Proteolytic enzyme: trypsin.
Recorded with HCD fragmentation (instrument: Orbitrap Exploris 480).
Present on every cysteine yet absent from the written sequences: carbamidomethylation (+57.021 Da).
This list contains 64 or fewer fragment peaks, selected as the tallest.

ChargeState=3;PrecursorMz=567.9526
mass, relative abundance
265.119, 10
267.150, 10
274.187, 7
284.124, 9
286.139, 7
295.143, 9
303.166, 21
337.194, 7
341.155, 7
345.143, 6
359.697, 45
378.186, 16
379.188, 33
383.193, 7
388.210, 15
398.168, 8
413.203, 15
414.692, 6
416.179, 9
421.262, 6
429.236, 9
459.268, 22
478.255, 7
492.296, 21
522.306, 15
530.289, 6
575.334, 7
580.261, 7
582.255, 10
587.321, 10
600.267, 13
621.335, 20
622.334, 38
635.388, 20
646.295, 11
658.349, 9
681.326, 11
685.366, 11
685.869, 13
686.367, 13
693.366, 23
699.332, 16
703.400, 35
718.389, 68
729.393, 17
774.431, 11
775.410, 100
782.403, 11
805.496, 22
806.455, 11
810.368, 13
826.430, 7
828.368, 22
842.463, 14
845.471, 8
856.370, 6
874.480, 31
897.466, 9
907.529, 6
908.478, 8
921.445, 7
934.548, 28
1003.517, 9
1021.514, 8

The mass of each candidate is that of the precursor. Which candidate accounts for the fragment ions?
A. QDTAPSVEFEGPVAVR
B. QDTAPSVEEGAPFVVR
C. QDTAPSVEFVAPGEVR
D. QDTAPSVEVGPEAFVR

Answer D: QDTAPSVEVGPEAFVR.

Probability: 99%
Labelled peaks: [(274.187, "y2 +VR"), (421.262, "y3 +F"), (492.296, "y4 +A"), (621.335, "y5 +E"), (718.389, "y6 +P"), (359.697, "y6++"), (775.410, "y7 +G"), (388.210, "y7++"), (874.480, "y8 +V"), (1003.517, "y9 +E"), (345.143, "b3 +QDT"), (416.179, "b4 +A"), (600.267, "b6 +PS"), (699.332, "b7 +V"), (828.368, "b8 +E"), (429.236, "y8-NH3++"), (398.168, "b4-H2O"), (582.255, "b6-H2O"), (681.326, "b7-H2O"), (810.368, "b8-H2O"), (284.124, "internal GPE"), (286.139, "internal EVG"), (383.193, "internal EVGP"), (413.203, "internal PSVE")]